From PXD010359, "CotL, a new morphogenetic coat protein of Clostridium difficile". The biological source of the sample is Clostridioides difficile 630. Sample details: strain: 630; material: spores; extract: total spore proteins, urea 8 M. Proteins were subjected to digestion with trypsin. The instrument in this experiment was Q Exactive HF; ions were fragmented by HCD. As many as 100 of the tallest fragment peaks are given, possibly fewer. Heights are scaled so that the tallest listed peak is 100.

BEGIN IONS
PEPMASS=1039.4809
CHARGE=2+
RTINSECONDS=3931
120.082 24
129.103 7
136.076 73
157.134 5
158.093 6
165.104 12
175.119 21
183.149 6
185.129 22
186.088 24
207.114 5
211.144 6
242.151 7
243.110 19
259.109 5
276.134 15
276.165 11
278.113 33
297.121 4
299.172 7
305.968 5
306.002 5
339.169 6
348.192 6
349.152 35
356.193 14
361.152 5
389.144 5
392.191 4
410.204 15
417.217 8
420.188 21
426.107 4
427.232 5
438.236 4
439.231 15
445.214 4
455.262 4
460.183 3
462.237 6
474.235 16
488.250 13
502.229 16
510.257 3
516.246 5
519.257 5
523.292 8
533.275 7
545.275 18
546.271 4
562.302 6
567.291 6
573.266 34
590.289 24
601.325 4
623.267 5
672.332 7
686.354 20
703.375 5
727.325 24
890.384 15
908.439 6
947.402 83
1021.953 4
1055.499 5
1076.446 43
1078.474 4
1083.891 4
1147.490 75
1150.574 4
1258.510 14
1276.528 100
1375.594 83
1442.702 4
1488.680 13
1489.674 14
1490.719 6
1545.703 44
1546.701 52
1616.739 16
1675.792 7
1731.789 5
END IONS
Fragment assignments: 175.119: y1 +R | 276.165: y2 +T | 439.231: y3 +Y | 567.291: y4 +Q | 727.325: y5 +C[Carbamidomethyl] | 890.384: y6 +Y | 947.402: y7 +G | 1076.446: y8 +E | 1147.490: y9 +A | 1276.528: y10 +E | 1375.594: y11 +V | 1488.680: y12 +L | 1545.703: y13 +G | 1616.739: y14 +A | 185.129: b2 +IA | 348.192: b3 +Y | 462.237: b4 +N | 533.275: b5 +A | 590.289: b6 +G | 703.375: b7 +L | 158.093: y1-17 | 1258.510: y10-18 | 445.214: b4-17 | 516.246: b5-17 | 573.266: b6-17 | 686.354: b7-17 | 157.134: a2 | 562.302: a6 | 186.088: int. NA | 242.151: int. AGL | 243.110: int. NAG | 278.113: int. YN | 349.152: int. AYN | 356.193: int. NAGL | 420.188: int. AYNA | 136.076: immonium Y | 1489.674: y12+i | 1546.701: y13+i
Putative peptide: IAYNAGLVEAEGYC[Carbamidomethyl]QYTR (almost certain)
PTMs: carbamidomethylation on C14; Chemical formula: C91H136N24O30S; Share of listed intensity explained: 76%; Backbone bonds with an ion: 16 of 17; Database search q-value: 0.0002; Measured neutral mass: 2076.947 Da